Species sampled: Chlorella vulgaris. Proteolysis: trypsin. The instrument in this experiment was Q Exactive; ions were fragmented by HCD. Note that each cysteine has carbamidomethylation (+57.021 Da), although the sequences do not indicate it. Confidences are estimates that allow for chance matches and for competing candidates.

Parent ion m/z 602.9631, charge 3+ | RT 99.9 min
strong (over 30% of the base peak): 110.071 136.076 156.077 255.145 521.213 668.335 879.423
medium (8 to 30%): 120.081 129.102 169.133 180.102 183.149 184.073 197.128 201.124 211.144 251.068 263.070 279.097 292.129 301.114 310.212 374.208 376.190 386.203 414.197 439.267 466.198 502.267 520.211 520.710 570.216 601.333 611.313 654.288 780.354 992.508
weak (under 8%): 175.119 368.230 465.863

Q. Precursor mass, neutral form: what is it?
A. 1805.867 Da, where the mass equals 3 times (m/z − 1.00728).

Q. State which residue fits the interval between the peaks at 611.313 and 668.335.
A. The observed gap, 57.022, agrees with the residue mass of glycine (G), 57.021.

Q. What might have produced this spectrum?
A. VPIYQYDLM[Oxidation]GGDAIVH [99%]

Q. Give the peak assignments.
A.
110.071 → immonium H
136.076 → immonium Y
156.077 → y1
169.133 → a2
183.149 → internal-PI-CO
197.128 → b2
211.144 → internal-PI
255.145 → y2
279.097 → internal-YD
292.129 → internal-YQ
301.114 → internal-GGDA
310.212 → b3
368.230 → y3
374.208 → internal-PIY
439.267 → y4
502.267 → internal-PIYQ
570.216 → internal-YQYD
601.333 → b5
611.313 → y6
668.335 → y7
780.354 → internal-PIYQYD
879.423 → b7
992.508 → b8

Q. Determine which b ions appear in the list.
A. b2, b3, b5, b7 and b8.

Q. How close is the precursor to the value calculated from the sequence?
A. The computed m/z is 602.9626; the error is therefore +0.9 ppm.